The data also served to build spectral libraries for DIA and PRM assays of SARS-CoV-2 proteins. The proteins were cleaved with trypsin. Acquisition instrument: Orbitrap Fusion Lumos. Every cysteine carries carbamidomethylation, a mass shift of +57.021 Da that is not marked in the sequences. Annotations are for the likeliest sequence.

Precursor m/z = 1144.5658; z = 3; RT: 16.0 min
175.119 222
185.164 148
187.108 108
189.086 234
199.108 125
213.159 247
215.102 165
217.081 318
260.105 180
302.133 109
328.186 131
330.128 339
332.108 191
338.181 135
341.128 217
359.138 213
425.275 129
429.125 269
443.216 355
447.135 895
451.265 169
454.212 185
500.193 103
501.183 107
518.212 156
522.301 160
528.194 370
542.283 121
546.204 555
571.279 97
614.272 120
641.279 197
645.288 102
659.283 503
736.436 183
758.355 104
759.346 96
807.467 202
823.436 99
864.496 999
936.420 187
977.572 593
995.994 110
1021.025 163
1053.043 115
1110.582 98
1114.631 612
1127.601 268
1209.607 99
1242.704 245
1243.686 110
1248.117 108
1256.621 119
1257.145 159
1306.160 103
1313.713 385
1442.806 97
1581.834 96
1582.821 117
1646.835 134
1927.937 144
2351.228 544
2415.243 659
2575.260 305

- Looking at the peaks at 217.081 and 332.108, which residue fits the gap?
  A residue mass of 115.027, that of aspartate (D), matches the observed gap of 115.027.

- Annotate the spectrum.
  175.119: y1, 185.164: int. VL-CO, 187.108: int. DV-CO, 189.086: a2, 199.108: int. PT, 213.159: int. VL, 215.102: int. DV, 217.081: b2, 260.105: int. VC, 328.186: int. DVL, 330.128: int. DDV, 332.108: b3, 338.181: y2, 341.128: int. CPT-H2O, 359.138: int. CPT, 425.275: int. PTIL, 429.125: b4-H2O, 443.216: int. DDVL, 447.135: b4, 451.265: y3, 518.212: a5, 522.301: y4, 528.194: b5-H2O, 546.204: b5, 641.279: b6-H2O, 659.283: b6, 736.436: y6, 758.355: b7, 807.467: y7, 823.436: y15++, 864.496: y8, 977.572: y9, 995.994: y18++, 1114.631: y10, 1242.704: y11, 1313.713: y12, 2351.228: y22-CH4SO, 2415.243: y22, 2575.260: y23

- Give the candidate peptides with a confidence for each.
  SEDDVLVVCPTILTEDGM[Oxidation]QAQHLGATLALYR [99%]

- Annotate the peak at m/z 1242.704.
  m/z 1242.704 represents y11, namely the last 11 residues (QHLGATLALYR), charge 1+.

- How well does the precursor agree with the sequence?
  The m/z should be 1144.5656 in theory, so the error is +0.2 ppm.

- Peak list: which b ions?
  b2, b3, b4, b5, b6 and b7.